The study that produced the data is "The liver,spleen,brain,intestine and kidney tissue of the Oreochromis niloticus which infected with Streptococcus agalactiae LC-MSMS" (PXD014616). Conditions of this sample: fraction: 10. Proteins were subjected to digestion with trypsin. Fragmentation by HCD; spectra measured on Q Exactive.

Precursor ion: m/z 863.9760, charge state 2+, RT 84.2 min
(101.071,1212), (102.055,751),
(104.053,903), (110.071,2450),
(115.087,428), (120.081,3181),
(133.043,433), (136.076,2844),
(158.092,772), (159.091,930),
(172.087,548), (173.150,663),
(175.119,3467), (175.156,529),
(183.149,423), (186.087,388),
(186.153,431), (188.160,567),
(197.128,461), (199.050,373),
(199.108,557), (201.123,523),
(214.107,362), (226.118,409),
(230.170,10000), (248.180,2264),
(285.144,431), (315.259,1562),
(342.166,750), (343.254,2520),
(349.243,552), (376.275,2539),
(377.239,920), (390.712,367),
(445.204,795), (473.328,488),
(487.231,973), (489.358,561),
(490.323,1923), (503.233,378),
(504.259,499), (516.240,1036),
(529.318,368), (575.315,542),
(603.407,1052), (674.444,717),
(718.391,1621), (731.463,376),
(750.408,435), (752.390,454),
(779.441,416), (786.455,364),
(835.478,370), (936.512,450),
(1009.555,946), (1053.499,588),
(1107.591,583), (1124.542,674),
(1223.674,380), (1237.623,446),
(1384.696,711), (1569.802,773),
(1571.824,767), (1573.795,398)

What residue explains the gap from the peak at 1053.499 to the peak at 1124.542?
Taking the difference yields 71.043, in agreement with alanine (A), residue mass 71.037.

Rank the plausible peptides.
1. (tmt)-LFLAGYDLTPTMR | almost certain

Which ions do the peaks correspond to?
ion	m/z
imm M	104.053
imm F	120.081
imm Y	136.076
y1-NH3	158.092
y1	175.119
intact tag	230.170
a1	315.259
b1	343.254
y4-NH3	487.231
b2	490.323
y4	504.259
b3	603.407
b4	674.444
y6	718.391
b5	731.463
b7	1009.555
y9	1053.499
y10	1124.542
y11	1237.623
y12	1384.696